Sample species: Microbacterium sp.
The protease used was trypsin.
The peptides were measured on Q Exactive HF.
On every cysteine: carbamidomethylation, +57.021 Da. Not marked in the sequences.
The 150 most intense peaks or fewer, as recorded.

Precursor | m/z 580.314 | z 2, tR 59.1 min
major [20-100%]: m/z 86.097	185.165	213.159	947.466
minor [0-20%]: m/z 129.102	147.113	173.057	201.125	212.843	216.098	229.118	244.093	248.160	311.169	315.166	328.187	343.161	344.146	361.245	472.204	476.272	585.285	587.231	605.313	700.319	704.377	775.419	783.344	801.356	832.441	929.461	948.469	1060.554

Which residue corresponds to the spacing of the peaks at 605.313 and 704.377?
The spacing comes out at 99.064. That corresponds to valine (V), residue mass 99.068.

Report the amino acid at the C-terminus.
That is lysine (K).

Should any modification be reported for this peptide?
The answer is no.

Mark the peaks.
- 147.113: y_1
- 248.160: y_2
- 361.245: y_3
- 476.272: y_4
- 605.313: y_5
- 704.377: y_6
- 775.419: y_7
- 832.441: y_8
- 947.466: y_9
- 1060.554: y_10
- 213.159: b_2
- 328.187: b_3
- 129.102: y_1-H2O
- 929.461: y_9-H2O
- 185.165: a_2
- 173.057: int DG
- 201.125: int ID-CO
- 229.118: int ID
- 244.093: int DGA
- 343.161: int DGAV
- 344.146: int VED
- 86.097: Imm-L/I
- 948.469: y_9 isotope

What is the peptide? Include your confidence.
#1 VIDGAVEDLTK (confidence 0.99)